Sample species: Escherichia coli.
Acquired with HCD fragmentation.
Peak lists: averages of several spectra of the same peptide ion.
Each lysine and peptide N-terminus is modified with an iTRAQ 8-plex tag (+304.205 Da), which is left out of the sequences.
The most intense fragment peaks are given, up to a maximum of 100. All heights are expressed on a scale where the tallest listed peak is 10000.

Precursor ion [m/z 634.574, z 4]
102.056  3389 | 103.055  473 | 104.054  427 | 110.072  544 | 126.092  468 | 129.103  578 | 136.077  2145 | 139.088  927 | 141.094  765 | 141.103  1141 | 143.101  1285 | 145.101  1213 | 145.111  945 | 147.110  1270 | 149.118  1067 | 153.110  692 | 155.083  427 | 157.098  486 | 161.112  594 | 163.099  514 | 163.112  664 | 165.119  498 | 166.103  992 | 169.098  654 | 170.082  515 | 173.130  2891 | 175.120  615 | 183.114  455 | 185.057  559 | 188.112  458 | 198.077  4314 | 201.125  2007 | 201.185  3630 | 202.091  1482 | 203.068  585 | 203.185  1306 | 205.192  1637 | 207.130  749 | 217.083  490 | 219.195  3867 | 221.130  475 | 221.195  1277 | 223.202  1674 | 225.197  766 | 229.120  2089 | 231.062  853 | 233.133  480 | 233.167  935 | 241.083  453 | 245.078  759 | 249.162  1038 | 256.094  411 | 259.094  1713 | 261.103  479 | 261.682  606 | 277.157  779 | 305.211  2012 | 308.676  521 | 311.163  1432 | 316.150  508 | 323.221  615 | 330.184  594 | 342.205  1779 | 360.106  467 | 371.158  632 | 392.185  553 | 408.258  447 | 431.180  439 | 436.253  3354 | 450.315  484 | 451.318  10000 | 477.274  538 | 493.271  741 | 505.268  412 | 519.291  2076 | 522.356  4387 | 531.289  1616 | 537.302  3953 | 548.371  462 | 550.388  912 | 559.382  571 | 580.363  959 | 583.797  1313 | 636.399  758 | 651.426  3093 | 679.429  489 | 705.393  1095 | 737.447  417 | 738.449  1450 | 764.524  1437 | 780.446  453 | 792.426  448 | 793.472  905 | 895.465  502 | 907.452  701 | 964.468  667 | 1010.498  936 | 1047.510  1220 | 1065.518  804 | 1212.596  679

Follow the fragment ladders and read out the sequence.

The precursor has m/z 634.574 and charge 4+, which gives a neutral mass of 2534.267 Da.

Series: y; read from: C-terminus; start: water plus a proton (19.018):
y1 451.318: +432.300 = K(+304.21)
y2 522.356: +71.038 = A
y4 780.446: +258.090 = a gap consistent with E + E
y5 895.465: +115.019 = D
y6 1010.498: +115.033 = D
Intact peptide (MH+) less the final y ion: 1524.78 = residues not identified by this step

Start at 1.007 (a proton) and follow the b series from the N-terminus:
b1 436.253: +435.246 = M with the terminal +304.21
b2 537.302: +101.049 = T
b4 705.393: +168.091 = possibly A + P
b5 792.426: +87.033 = S
b6 907.452: +115.026 = D
b7 964.468: +57.016 = G
b8 1065.518: +101.050 = T
b9 1212.596: +147.078 = F

Given the precursor mass, the b ion at 1212.596 and the y ion at 1010.498 break bonds that are 313.19 apart: residues not identified by this step

These steps get as far as MT(168.091 Da)SDGTF(313.19 Da)DD(258.090 Da)AK, leaving the gaps open.

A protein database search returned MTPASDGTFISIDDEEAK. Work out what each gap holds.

Gap 168.091 -> PA (168.090)
Gap 313.19 -> ISI (313.200)
Gap 258.090 -> EE (258.085)
Whole peptide: calculated 2534.267 Da, measured 2534.267.

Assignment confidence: secure
Ions assigned: 451.318 y1+, 522.356 y2+, 261.682 y2++, 780.446 y4+, 895.465 y5+, 1010.498 y6+, 436.253 b1+, 537.302 b2+, 705.393 b4+, 792.426 b5+, 907.452 b6+, 964.468 b7+, 1065.518 b8+, 1212.596 b9+, 519.291 b2-H2O+, 1047.510 b8-H2O+, 408.258 a1+, 316.150 internal-SID, 360.106 internal-DDE, 371.158 internal-PASD, 431.180 internal-SIDD, 102.056 immonium E, 104.054 immonium M, 305.211 intact tag